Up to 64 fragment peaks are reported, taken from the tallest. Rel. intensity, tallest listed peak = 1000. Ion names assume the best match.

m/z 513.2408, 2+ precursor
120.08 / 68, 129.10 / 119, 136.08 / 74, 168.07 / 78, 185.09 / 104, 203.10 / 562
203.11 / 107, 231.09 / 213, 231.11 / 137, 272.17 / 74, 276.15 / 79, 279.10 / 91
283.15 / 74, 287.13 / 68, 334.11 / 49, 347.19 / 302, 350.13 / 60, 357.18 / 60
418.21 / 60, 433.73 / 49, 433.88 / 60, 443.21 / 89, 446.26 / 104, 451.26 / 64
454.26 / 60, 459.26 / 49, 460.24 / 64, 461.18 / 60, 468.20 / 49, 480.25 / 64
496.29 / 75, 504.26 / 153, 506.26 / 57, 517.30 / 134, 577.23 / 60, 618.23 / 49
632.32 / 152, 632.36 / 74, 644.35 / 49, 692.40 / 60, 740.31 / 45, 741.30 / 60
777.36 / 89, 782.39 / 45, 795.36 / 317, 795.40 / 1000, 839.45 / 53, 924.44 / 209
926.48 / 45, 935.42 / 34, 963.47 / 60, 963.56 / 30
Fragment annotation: {"imm Y": 136.08, "a2": 203.10, "b2": 231.09, "y2": 276.15, "int YD": 279.10, "y3": 347.19, "int DAVA": 357.18, "y4": 446.26, "y5": 517.30, "y6": 632.32, "y7-H2O": 777.36, "y7": 795.40, "y8": 924.44}
Likeliest peptide: TEYDAVAEK
Assignment confidence: secure, 99%
Alternatives: none found
Formula: C44H68N10O18 | Theoretical neutral mass: 1024.4713 Da | Mass error: -4.1 ppm | From protein: Structural maintenance of chromosomes protein 4 (SMC4, Q9NTJ3) | Position in protein: 868-876 | Species: Homo sapiens

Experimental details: The specimen is from Homo sapiens. Experimental condition: strain: 201B7 induced pluripotent stem cell line (passage 32); material: cell lysate tryptic digest. Digestion: trypsin. Which instrument? TripleTOF 5600.